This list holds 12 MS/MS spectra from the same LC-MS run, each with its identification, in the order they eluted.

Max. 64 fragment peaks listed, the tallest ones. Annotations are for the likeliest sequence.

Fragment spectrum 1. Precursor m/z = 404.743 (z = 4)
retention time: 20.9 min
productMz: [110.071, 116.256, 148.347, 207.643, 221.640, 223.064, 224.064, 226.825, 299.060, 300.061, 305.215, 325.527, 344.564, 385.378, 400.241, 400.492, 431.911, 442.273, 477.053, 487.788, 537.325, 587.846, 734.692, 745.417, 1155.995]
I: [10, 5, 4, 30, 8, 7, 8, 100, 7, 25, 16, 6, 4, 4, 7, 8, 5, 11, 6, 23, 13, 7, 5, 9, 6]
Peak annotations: {"immonium H": 110.071, "b1(2+)": 221.640, "tag ion": 305.215, "y5(3+)": 325.527, "precursor-H2O(4+)": 400.241, "precursor-H2O(4+) isotope": 400.492, "b1": 442.273, "y5(2+)": 487.788, "y6(2+)": 537.325, "y7(2+)": 587.846}
Assignment: (+304.21)-HTVHRETK(+304.21) (90%)
Calculated mass: 1614.9451 Da
Cleavages seen: 3 of 7

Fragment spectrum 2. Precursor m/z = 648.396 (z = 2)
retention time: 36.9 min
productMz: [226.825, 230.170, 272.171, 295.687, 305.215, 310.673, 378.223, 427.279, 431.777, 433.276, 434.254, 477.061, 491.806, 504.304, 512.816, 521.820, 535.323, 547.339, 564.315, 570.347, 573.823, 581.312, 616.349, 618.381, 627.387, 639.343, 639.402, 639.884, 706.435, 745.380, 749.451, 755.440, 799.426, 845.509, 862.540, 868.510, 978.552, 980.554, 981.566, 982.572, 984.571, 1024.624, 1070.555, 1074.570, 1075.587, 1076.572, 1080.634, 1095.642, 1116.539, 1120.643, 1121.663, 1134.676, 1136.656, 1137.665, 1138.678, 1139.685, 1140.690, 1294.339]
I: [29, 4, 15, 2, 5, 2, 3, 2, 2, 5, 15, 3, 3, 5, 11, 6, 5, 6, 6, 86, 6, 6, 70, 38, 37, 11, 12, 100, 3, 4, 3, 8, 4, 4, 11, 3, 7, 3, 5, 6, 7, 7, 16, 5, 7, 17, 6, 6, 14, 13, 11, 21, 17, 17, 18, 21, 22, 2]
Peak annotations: {"y2": 272.171, "tag ion": 305.215, "b4(2+)": 378.223, "y7(2+)": 431.777, "b1": 434.254, "b6-NH3(2+)": 504.304, "b6(2+)": 512.816, "b2": 547.339, "b3": 618.381, "precursor-H2O(2+)": 639.402, "precursor-NH3(2+)": 639.884, "y6": 749.451, "b4": 755.440, "y7-NH3": 845.509, "y7": 862.540, "b5": 868.510, "b6": 1024.624, "b7": 1121.663}
Assignment: (+304.21)-EIAHLRPR (99%)
Calculated mass: 1294.7794 Da
Cleavages seen: 7 of 7

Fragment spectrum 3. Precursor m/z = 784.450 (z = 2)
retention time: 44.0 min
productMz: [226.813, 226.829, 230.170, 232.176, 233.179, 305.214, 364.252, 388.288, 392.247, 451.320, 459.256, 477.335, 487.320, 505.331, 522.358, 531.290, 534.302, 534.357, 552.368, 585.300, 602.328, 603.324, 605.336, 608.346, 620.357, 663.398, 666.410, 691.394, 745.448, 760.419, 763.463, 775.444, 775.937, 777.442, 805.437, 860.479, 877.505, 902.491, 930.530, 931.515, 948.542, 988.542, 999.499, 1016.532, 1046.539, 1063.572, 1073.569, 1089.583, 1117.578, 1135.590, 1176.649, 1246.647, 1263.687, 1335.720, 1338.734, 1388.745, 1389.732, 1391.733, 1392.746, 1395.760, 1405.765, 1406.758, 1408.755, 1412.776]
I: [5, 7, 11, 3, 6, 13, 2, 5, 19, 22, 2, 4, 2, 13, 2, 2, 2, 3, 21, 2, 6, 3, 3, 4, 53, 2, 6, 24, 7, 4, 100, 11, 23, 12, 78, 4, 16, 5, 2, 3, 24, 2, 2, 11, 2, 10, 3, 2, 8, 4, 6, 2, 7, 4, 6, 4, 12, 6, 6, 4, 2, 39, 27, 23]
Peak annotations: {"tag ion": 305.214, "a1": 364.252, "b1": 392.247, "y1": 451.320, "a2": 477.335, "b2-H2O": 487.320, "b2": 505.331, "y2-H2O": 534.357, "y2": 552.368, "b3": 620.357, "a4": 663.398, "y3": 666.410, "b4": 691.394, "y4-H2O": 745.448, "y4": 763.463, "precursor-H2O(2+)": 775.444, "precursor-NH3(2+)": 775.937, "a5": 777.442, "b5": 805.437, "y5-NH3": 860.479, "y5": 877.505, "b6": 902.491, "y6-H2O": 930.530, "y6-NH3": 931.515, "y6": 948.542, "a7": 988.542, "b7-NH3": 999.499, "b7": 1016.532, "y7-NH3": 1046.539, "y7": 1063.572, "a8": 1089.583, "b8": 1117.578, "y8": 1176.649}
Assignment: (+304.21)-SLDANPNTK(+304.21) (99%)
Calculated mass: 1566.8863 Da
Cleavages seen: 8 of 8

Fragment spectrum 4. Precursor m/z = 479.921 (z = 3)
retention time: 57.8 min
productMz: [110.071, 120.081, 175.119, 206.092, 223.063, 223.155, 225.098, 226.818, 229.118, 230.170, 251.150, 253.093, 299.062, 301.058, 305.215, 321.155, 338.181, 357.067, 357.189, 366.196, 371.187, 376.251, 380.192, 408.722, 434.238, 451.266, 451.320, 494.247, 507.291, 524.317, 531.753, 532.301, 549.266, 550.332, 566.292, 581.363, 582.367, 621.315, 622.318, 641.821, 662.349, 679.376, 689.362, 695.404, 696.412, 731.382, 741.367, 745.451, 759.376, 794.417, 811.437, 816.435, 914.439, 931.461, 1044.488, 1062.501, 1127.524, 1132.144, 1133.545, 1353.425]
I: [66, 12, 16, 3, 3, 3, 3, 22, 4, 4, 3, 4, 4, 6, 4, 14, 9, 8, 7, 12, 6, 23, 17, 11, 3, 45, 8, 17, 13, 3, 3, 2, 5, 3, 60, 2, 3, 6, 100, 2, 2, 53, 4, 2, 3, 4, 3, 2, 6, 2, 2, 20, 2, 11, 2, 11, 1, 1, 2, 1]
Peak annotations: {"immonium H": 110.071, "y1": 175.119, "internal HL-CO": 223.155, "internal DH-CO": 225.098, "internal LD": 229.118, "internal HL": 251.150, "internal DH": 253.093, "tag ion": 305.215, "y2-NH3": 321.155, "y2": 338.181, "b4-H2O(2+)": 371.187, "b1": 376.251, "b4(2+)": 380.192, "y6(2+)": 408.722, "y3-NH3": 434.238, "y3": 451.266, "b6(2+)": 494.247, "b2": 507.291, "y8(2+)": 531.753, "y4-NH3": 549.266, "y4": 566.292, "b3": 622.318, "y5-NH3": 662.349, "y5": 679.376, "a4": 731.382, "b4-H2O": 741.367, "b4": 759.376, "y6": 816.435, "y7-NH3": 914.439, "y7": 931.461, "y8-H2O": 1044.488, "y8": 1062.501}
Assignment: (+304.21)-AMDHLDLYR (99%)
Calculated mass: 1436.7407 Da
Cleavages seen: 8 of 8

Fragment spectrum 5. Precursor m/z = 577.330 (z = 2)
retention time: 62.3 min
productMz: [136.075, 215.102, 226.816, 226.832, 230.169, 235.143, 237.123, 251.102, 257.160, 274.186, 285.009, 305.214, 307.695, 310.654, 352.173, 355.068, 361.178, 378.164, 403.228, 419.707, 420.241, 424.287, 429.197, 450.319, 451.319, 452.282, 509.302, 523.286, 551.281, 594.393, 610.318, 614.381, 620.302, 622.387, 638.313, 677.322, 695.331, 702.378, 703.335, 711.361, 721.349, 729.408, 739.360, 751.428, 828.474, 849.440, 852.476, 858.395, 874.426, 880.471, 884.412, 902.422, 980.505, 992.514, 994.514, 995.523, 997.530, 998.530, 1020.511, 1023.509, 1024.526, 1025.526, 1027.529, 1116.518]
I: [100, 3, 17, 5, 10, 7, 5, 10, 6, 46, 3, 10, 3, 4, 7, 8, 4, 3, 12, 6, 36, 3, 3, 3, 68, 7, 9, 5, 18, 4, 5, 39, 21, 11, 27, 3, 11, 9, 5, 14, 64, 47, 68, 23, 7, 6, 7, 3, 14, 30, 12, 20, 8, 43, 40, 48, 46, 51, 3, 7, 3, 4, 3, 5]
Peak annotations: {"y2-NH3": 257.160, "y2": 274.186, "tag ion": 305.214, "y3": 403.228, "a1": 424.287, "b1": 452.282, "b2": 509.302, "a3": 594.393, "b3": 622.387, "y6": 702.378, "b4": 751.428, "a5": 852.476, "b5": 880.471}
Assignment: (+304.21)-FGLEEVR (90%)
Calculated mass: 1152.6464 Da
Cleavages seen: 5 of 6

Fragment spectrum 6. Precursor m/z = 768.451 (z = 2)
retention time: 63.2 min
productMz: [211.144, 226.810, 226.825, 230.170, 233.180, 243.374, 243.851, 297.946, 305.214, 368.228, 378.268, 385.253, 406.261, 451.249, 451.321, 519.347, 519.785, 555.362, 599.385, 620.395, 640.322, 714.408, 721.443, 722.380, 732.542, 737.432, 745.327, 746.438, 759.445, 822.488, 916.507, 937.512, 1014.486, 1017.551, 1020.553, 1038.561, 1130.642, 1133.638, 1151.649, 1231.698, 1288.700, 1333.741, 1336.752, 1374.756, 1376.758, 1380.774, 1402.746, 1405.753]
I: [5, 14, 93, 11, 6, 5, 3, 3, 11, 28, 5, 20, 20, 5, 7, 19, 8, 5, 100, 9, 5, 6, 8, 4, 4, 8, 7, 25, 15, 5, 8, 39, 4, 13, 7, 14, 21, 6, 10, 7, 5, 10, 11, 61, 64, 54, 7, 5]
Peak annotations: {"internal LP": 211.144, "tag ion": 305.214, "y3-NH3": 368.228, "a1": 378.268, "y3": 385.253, "b1": 406.261, "b2": 519.347, "y5": 599.385, "b3": 620.395, "y6": 714.408, "b4": 721.443, "precursor-H2O(2+)": 759.445, "b5": 822.488, "y8": 916.507, "b6": 937.512, "y9": 1017.551, "b7-H2O": 1020.553, "b7": 1038.561, "y10": 1130.642, "b8-H2O": 1133.638, "b8": 1151.649}
Assignment: (+304.21)-TITTTDTLPIR (99%)
Calculated mass: 1534.8891 Da
Cleavages seen: 8 of 10

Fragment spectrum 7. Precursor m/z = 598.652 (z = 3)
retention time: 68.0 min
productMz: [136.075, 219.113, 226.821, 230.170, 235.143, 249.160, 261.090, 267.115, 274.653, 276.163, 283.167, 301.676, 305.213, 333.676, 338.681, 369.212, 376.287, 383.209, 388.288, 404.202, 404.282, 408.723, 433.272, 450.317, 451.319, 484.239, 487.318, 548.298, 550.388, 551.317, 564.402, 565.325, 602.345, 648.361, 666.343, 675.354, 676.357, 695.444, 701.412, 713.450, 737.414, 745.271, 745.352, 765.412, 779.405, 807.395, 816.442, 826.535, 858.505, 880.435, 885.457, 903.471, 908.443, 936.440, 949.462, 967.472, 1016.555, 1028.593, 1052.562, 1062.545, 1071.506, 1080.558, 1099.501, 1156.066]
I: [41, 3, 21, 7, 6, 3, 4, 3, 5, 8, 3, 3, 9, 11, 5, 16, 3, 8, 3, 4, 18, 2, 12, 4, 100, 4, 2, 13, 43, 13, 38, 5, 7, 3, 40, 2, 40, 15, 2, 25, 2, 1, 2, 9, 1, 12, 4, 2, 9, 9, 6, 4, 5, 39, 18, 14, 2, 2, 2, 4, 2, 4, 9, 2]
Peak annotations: {"immonium Y": 136.075, "internal ME": 261.090, "tag ion": 305.213, "b1": 433.272, "y1": 451.319, "b2": 548.298, "y2": 564.402, "a3": 648.361, "b3": 676.357, "y3": 695.444, "a4": 779.405, "b4": 807.395, "y4": 858.505, "a5": 908.443, "b5": 936.440, "a6": 1071.506, "b6": 1099.501}
Assignment: (+304.21)-QDQMEYMLK(+304.21) (99%)
Calculated mass: 1792.9349 Da
Cleavages seen: 8 of 8
Likely also present: (+304.21)-VM(+15.99)DVDSLYVK(+304.21)/3 at m/z 598.34, with y2 550.388, b2 551.317, b3 666.343, y3 713.450, b4 765.412, y4 826.535, b5 880.435, b6 967.472, y6 1028.593, b7 1080.558

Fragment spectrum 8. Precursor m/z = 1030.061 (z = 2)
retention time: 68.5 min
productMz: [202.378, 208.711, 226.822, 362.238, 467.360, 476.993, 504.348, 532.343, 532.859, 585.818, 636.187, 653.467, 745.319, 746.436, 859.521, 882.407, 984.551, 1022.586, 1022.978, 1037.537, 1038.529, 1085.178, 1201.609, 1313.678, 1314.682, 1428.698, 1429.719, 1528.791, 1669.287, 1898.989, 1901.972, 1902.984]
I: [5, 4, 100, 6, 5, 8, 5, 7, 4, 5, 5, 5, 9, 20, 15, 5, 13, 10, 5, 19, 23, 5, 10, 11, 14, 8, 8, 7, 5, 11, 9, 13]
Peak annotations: {"b1": 362.238, "a3": 504.348, "b3": 532.343, "b5": 746.436, "b6": 859.521, "b7": 1022.586, "y9": 1037.537, "y11": 1313.678, "y11 isotope": 1314.682, "y12": 1428.698}
Assignment: (+304.21)-GGIVDIYPPTENQPVR (90%)
Calculated mass: 2058.1070 Da
Cleavages seen: 6 of 15

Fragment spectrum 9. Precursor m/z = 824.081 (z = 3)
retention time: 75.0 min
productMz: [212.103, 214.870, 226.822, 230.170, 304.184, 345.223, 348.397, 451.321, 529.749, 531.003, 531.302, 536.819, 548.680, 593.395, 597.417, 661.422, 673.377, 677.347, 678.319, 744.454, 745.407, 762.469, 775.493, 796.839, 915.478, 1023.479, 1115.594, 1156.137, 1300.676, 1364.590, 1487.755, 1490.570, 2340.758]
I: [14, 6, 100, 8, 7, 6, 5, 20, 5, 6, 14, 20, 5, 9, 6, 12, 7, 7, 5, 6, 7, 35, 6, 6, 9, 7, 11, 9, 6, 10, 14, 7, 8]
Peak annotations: {"y3": 345.223, "y4": 531.302, "y6": 673.377, "b4-H2O": 677.347, "y8": 915.478, "y10": 1115.594, "y12": 1300.676}
Assignment: (+304.21)-SESSEAQFNASLNQAAWGLR (90%)
Calculated mass: 2469.2209 Da
Cleavages seen: 6 of 19

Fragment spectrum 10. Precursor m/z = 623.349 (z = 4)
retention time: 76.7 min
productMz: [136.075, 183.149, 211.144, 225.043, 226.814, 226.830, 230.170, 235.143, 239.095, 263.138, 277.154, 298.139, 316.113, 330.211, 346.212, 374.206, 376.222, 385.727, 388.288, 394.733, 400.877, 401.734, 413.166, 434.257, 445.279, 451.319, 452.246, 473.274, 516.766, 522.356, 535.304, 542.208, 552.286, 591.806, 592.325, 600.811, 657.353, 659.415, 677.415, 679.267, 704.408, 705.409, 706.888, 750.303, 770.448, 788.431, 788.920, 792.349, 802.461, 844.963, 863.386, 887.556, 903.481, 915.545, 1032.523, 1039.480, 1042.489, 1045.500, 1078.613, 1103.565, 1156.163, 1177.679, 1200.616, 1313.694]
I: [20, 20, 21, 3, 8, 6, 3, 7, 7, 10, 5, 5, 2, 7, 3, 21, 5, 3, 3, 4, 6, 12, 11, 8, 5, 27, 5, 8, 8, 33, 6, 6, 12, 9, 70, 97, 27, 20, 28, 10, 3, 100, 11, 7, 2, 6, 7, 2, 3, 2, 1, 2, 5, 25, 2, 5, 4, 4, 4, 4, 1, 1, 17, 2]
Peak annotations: {"immonium Y": 136.075, "internal IP-CO": 183.149, "internal IP": 211.144, "internal YV-CO": 235.143, "internal YV": 263.138, "internal LY": 277.154, "internal PAE": 298.139, "internal AED": 316.113, "y3(2+)": 330.211, "internal PLY": 374.206, "internal LYV": 376.222, "y4-H2O(2+)": 385.727, "y4(2+)": 394.733, "y8(3+)": 400.877, "internal PAED": 413.166, "b1": 434.257, "y1": 451.319, "y5(2+)": 452.246, "internal PLYV": 473.274, "y6(2+)": 516.766, "y2": 522.356, "b2": 535.304, "internal PAEDE": 542.208, "y7(2+)": 552.286, "y8-H2O(2+)": 591.806, "b3": 592.325, "y8(2+)": 600.811, "y9(2+)": 657.353, "y3": 659.415, "a4": 677.415, "internal PAEDEH": 679.267, "b4": 705.409, "y10(2+)": 706.888, "y4-H2O": 770.448, "b5": 802.461, "y12(2+)": 844.963, "a6": 887.556, "y5": 903.481, "b6": 915.545, "y6": 1032.523, "b7": 1078.613, "y7": 1103.565, "b8": 1177.679, "y8": 1200.616, "y9": 1313.694}
Assignment: (+304.21)-ETGIPLYVLPAEDEHAK(+304.21) (99%)
Calculated mass: 2489.3663 Da
Cleavages seen: 16 of 16

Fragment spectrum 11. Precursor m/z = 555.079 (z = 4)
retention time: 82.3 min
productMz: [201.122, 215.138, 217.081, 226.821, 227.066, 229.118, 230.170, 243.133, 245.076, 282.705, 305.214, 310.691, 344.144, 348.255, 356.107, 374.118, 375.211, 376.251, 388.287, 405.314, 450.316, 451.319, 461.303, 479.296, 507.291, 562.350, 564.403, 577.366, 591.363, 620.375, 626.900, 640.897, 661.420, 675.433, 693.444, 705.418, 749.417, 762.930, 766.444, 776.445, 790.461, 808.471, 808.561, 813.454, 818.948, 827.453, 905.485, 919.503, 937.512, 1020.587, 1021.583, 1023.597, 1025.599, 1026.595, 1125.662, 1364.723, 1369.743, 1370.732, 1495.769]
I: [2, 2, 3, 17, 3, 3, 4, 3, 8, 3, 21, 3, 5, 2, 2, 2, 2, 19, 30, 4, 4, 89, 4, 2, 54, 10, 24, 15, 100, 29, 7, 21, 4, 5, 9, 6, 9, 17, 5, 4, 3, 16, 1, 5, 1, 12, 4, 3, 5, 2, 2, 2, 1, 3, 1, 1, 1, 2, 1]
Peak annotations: {"internal VE-CO": 201.122, "internal IE-CO": 215.138, "internal ED-CO": 217.081, "internal ED-H2O": 227.066, "internal VE": 229.118, "internal IE": 243.133, "internal ED": 245.076, "y2(2+)": 282.705, "tag ion": 305.214, "internal VED": 344.144, "a1": 348.255, "internal EDE-H2O": 356.107, "internal EDE": 374.118, "b1": 376.251, "y1": 451.319, "a2": 479.296, "b2": 507.291, "internal EK(+304.21)": 562.350, "y2": 564.403, "b5(2+)": 591.363, "b3": 620.375, "b6(2+)": 640.897, "internal EK(+304.21)V": 661.420, "y3-H2O": 675.433, "y3": 693.444, "b7(2+)": 705.418, "b4": 749.417, "b8(2+)": 762.930, "internal K(+304.21)VED": 776.445, "y4-H2O": 790.461, "y4": 808.471, "b9(2+)": 827.453, "y5-H2O": 919.503, "y5": 937.512}
Assignment: (+304.21)-AMIEK(+304.21)VEDELK(+304.21) (99%)
Calculated mass: 2216.2908 Da
Cleavages seen: 10 of 10

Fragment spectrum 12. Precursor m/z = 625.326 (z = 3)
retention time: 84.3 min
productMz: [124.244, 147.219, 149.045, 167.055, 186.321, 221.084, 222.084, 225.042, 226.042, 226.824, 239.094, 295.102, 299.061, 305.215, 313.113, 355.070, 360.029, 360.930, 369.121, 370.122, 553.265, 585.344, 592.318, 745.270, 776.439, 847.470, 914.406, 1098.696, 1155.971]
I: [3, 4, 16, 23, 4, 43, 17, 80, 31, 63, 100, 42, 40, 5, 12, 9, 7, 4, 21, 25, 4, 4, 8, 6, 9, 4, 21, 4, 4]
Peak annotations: {"tag ion": 305.215, "y5": 592.318, "y7": 776.439, "y8": 847.470, "b5": 914.406}
Assignment: (+304.21)-YDTDDLAALNVFGR (90%)
Calculated mass: 1872.9542 Da
Cleavages seen: 4 of 13

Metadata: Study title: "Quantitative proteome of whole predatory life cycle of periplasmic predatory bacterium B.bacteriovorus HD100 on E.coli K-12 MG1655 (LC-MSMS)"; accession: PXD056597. In terms of species, the sample is from Bdellovibrio bacteriovorus HD100. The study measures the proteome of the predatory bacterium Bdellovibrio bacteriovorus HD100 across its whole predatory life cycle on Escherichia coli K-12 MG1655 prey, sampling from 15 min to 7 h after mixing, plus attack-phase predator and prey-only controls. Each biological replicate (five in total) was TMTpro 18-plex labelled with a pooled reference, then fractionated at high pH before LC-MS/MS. Sample details: strain: HD100 and K-12 MG1655; material: cell pellet; genotype: wild type; medium: Ca/HEPES buffer. Protease used: trypsin. Data were collected on Orbitrap Fusion Lumos.